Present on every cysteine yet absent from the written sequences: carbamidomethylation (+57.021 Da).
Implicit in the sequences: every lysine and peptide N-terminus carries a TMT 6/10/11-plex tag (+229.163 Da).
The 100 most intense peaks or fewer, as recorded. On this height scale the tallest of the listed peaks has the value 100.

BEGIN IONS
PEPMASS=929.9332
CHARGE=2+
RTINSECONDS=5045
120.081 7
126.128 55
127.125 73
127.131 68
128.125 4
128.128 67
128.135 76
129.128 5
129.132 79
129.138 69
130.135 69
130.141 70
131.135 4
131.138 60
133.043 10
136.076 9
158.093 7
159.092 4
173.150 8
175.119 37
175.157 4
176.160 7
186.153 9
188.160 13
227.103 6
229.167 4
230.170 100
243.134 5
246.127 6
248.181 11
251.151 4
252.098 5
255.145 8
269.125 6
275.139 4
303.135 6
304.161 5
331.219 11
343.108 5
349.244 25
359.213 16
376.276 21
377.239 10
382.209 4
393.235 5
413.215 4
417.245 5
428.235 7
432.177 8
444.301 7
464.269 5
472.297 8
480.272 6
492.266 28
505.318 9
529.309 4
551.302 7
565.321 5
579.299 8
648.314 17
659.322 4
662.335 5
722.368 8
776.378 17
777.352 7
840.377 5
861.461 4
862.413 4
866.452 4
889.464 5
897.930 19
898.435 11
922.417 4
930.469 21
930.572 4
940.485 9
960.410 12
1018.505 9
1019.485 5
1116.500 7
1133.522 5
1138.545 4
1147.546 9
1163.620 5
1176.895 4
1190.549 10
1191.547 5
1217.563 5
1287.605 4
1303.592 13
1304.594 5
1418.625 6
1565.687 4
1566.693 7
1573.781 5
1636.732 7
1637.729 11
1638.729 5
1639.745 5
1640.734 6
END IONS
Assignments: 175.119 is y1 +R; 304.161 is y2 +E; 417.245 is y3 +L; 648.314 is y5 +AC; 777.352 is y6 +E; 1019.485 is y8 +LE; 1133.522 is y9 +N; 377.239 is b1 +F; 492.266 is b2 +D; 579.299 is b3 +S; 840.377 is b5 +M[Oxidation]N; 158.093 is y1-NH3; 1116.500 is y9-NH3; 1303.592 is y11-CH4SO; 1418.625 is y12-CH4SO; 662.335 is b4-CH4SO; 776.378 is b5-CH4SO; 889.464 is b6-CH4SO; 1018.505 is b7-CH4SO; 1147.546 is b8-CH4SO; 349.244 is a1; 464.269 is a2; 551.302 is a3; 897.930 is prec-CH4SO(2+); 120.081 is imm F; 133.043 is imm C(cam); 230.170 is cleaved tag; 126.128 is reporter; 127.125 is reporter; 127.131 is reporter; 128.125 is reporter; 128.128 is reporter; 128.135 is reporter; 129.128 is reporter; 129.132 is reporter; 129.138 is reporter; 130.135 is reporter; 130.141 is reporter; 131.135 is reporter; 131.138 is reporter; 898.435 is prec-CH4SO(2+) 13C; 1304.594 is y11-CH4SO 13C
Ranking:
* FDSM[Oxidation]NLEEACLER	near certain
Chemical formula: C74[13C]4H124N19[15N]O28S2 | Monoisotopic mass: 1857.8440 Da | Precursor mass error: +4.2 ppm | Matched intensity: 73% | Bonds covered: 10 of 12 | Protein match: Adenylate cyclase type 9 (Adcy9, P51830) | Order not fixed by the main ion series: L6-E7, A9-C10

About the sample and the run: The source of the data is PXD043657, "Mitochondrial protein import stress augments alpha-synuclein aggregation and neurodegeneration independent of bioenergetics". The sample material stems from Mus musculus. Recorded for this sample: material: spinal cord, Triton X-100 insoluble fraction; extract: 0.5% Triton X-100 insoluble fraction. The protein sample was treated with trypsin for digestion. The measurements were made on Orbitrap Fusion Lumos.